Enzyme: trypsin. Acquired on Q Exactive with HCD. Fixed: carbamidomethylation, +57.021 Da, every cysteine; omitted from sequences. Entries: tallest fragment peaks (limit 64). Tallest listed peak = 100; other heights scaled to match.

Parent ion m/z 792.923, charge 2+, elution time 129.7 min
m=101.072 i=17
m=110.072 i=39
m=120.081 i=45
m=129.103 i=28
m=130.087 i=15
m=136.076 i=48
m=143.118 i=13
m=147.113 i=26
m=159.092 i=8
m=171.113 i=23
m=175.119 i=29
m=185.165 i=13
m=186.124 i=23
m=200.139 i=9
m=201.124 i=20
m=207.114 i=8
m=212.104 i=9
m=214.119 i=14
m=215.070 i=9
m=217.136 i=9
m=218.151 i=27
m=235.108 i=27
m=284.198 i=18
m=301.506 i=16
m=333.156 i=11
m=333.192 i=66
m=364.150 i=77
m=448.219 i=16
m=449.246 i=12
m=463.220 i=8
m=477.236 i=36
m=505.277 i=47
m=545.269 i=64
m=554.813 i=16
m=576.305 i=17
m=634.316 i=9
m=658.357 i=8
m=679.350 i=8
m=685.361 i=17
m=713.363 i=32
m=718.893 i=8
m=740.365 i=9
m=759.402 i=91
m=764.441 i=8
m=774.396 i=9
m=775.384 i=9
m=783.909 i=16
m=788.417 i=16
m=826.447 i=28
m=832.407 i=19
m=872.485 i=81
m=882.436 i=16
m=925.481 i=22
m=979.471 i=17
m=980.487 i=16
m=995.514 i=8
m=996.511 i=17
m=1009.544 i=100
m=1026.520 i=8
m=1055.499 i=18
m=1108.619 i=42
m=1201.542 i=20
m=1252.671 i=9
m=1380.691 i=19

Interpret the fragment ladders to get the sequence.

At charge 2+, a precursor m/z of 792.923 gives a neutral mass of 1583.831 Da.

The y series goes from the C-terminus, and its starting value is water plus a proton (19.018):
y1 175.119: +156.101 = R
y3 333.192: +158.073 = maybe A + S, or G + T; order not shown
y4 448.219: +115.027 = D
y5 545.269: +97.050 = P
y6 658.357: +113.088 = L/I
y7 759.402: +101.045 = T
y8 872.485: +113.083 = L/I
y9 1009.544: +137.059 = H
y10 1108.619: +99.075 = V
From the last y ion to the whole peptide (MH+): 476.22 = a gap, left open

In the b series, reading runs from the N-terminus and begins at a proton (1.007):
b2 235.108: +234.101 = maybe A + Y, or F + S, or H + P; order not shown
b3 364.150: +129.042 = E
b4 477.236: +113.086 = L/I
b5 576.305: +99.069 = V
b6 713.363: +137.058 = H
b7 826.447: +113.084 = L/I
b(n) 1252.671: +426.224 = a gap, left open
Last b ion to whole peptide (MH+, less water): 314.16 = maybe K + W, or Q + W; order not shown

Reading, N- to C-terminus: <234.101>ELVHLTLPD<158.073>R (unresolved stretches are given as masses). Read L as L or I.

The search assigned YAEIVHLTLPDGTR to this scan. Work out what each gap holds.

234.101: YA, 234.100 by calculation
158.073: GT, 158.069 by calculation
The whole peptide comes to 1583.831 Da, against 1583.831 measured.

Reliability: 0.99
Annotation: 175.119 -> y1, 333.192 -> y3, 448.219 -> y4, 545.269 -> y5, 658.357 -> y6, 759.402 -> y7, 872.485 -> y8, 1009.544 -> y9, 505.277 -> y9^2+, 1108.619 -> y10, 554.813 -> y10^2+, 235.108 -> b2, 364.150 -> b3, 477.236 -> b4, 576.305 -> b5, 713.363 -> b6, 826.447 -> b7, 1252.671 -> b11, 207.114 -> a2, 783.909 -> parent-H2O^2+, 110.072 -> immonium H, 136.076 -> immonium Y